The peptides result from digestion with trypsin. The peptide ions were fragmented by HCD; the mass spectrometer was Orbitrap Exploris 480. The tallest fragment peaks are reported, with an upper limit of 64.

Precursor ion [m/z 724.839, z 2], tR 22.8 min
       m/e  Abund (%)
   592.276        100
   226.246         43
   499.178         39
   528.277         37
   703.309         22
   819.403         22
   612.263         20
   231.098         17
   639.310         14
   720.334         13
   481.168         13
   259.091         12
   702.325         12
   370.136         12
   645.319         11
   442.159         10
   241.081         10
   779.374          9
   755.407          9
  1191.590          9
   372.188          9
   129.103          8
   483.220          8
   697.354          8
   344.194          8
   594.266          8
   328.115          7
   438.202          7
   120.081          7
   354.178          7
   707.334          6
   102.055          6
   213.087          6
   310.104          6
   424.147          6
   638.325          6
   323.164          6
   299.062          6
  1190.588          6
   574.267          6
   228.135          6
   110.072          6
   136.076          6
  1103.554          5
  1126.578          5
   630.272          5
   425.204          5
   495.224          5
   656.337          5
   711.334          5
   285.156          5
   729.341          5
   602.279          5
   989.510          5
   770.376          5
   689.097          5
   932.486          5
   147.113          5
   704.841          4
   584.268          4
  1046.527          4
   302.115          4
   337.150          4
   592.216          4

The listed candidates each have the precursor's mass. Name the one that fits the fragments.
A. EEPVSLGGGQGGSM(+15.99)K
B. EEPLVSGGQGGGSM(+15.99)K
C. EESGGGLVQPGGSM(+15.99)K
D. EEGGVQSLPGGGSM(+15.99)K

C. Series b and y, matched ions: 5 for A, 5 for B, 14 for C and 6 for D.

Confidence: 95%
Interpreted peaks:
- 147.113: y1 +K
- 438.202: y4 +GSM(+15.99)
- 495.224: y5 +G
- 592.276: y6 +P
- 720.334: y7 +Q
- 819.403: y8 +V
- 932.486: y9 +L
- 989.510: y10 +G
- 1046.527: y11 +G
- 1103.554: y12 +G
- 1190.588: y13 +S
- 259.091: b2 +EE
- 630.272: b7
- 729.341: b8 +V
- 129.103: y1-H2O
- 528.277: y6-CH4SO
- 574.267: y6-H2O
- 656.337: y7-CH4SO
- 702.325: y7-H2O
- 703.309: y7-NH3
- 755.407: y8-CH4SO
- 1126.578: y13-CH4SO
- 241.081: b2-H2O
- 328.115: b3-H2O
- 442.159: b5-H2O
- 499.178: b6-H2O
- 612.263: b7-H2O
- 711.334: b8-H2O
- 102.055: a1
- 231.098: a2
- 602.279: a7
- 228.135: int VQ
- 285.156: int GGGL